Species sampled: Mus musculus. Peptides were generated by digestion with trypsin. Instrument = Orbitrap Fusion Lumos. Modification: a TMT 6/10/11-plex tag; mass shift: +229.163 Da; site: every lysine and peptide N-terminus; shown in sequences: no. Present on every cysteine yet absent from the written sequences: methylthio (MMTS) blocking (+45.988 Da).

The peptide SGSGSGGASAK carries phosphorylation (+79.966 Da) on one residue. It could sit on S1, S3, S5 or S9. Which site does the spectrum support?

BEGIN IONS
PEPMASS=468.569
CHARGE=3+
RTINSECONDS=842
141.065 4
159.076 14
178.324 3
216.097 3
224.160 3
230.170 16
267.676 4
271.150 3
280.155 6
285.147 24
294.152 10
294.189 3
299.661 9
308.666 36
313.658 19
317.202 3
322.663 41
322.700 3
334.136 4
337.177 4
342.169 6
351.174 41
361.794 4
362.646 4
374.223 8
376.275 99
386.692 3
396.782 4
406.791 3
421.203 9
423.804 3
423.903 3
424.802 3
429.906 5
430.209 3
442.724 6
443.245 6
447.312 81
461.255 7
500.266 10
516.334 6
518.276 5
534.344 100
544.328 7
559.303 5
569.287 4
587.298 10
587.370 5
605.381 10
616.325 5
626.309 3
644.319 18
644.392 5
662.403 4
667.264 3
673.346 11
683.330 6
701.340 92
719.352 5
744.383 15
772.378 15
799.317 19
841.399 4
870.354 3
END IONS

For b3 at 461.255 and b4 at 518.276, S5 gives a match and placement on S3 gives none. Putting the modification on S5 matches b2 at 374.223, b3 at 461.255 and b4 at 518.276; putting it on S1 does not. The assignment to S5 agrees with y3 at 534.344, y4 at 605.381 and b7 at 799.317, while the assignment to S9 does not. Position of the modification: S5. Written out: SGSGS[Phospho]GGASAK.

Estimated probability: 98%
Fragment ions:
y3: 534.344
y1: 376.275
b7-H3PO4: 701.340
y2: 447.312
b7: 799.317
b6-H3PO4: 644.319
cleaved tag: 230.170
b8-H3PO4: 772.378
int AS: 159.076
b5-H3PO4: 587.298
y4: 605.381
b4-H2O: 500.266
b2: 374.223
b3: 461.255
y3-H2O: 516.334
b3-H2O: 443.245
b4: 518.276
y5-H2O: 644.392
y4-H2O: 587.370
int AS-H2O: 141.065
y5: 662.403
y3++: 267.676
b1: 317.202
y5-H2O++: 322.700
y4-H2O++: 294.189
b5-H2O: 667.264
b8: 870.354
y2++: 224.160
int GAS: 216.097